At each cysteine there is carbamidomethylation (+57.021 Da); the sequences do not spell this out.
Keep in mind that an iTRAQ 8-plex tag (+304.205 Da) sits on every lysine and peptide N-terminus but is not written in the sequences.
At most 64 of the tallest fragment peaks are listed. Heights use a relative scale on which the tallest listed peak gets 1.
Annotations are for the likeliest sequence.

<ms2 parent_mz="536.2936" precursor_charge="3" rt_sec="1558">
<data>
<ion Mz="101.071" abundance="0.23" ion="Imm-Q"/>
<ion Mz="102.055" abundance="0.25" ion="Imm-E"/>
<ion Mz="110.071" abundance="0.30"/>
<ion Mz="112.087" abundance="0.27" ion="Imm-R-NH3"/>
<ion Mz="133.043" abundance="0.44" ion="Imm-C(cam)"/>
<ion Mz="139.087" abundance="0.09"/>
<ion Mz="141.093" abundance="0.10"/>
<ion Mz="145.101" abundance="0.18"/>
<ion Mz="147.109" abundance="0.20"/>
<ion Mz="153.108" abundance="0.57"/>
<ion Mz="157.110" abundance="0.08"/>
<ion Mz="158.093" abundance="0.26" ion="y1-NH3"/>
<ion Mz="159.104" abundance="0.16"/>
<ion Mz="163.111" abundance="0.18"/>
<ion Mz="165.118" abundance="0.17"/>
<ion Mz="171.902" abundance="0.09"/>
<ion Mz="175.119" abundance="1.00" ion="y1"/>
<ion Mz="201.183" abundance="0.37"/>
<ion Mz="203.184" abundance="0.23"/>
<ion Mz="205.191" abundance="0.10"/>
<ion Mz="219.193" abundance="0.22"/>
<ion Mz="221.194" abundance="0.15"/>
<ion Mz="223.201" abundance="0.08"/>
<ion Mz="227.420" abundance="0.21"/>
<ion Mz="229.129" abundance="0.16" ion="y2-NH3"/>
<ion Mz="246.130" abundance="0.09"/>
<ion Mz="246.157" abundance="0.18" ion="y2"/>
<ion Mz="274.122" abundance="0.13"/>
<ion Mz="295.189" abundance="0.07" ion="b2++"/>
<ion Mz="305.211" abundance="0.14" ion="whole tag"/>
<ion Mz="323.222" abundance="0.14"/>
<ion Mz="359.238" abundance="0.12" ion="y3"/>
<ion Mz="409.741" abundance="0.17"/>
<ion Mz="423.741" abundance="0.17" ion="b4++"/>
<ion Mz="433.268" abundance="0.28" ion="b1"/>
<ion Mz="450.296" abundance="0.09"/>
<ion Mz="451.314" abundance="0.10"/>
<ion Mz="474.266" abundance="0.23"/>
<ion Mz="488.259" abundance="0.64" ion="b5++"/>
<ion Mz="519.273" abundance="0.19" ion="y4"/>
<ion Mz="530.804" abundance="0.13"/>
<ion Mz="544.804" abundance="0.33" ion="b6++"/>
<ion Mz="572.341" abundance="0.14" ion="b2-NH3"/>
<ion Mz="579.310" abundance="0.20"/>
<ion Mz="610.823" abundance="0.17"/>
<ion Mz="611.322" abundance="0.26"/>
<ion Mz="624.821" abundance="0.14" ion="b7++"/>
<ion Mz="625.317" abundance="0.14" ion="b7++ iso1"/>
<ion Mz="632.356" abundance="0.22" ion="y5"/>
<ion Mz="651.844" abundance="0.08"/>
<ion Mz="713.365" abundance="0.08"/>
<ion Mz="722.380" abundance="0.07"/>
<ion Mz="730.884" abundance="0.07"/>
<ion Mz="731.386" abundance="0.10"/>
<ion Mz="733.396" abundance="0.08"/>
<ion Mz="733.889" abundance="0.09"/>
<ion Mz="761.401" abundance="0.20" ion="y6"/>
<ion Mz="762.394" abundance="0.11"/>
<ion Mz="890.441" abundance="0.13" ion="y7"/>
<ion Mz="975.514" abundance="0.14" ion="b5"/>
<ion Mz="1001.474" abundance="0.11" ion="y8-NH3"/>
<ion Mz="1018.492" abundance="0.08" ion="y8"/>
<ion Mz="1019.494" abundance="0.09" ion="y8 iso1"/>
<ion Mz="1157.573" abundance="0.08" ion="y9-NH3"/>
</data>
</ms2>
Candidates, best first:
- QRQEELCLAR - confident
Monoisotopic mass: 1605.8564 Da | Error: +1.6 ppm | Share of listed intensity explained: 51% | Backbone bonds with an ion: 9 of 9 | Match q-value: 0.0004 | Residues the ladder does not order: none

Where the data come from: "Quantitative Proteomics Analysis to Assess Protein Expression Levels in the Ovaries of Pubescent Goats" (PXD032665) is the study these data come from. Species of origin: Capra hircus. Sample details: strain: Anhui white goat; material: ovary; itraq mix: prepubertal and pubertal ovaries. The peptides result from digestion with trypsin. Source instrument: Q Exactive HF.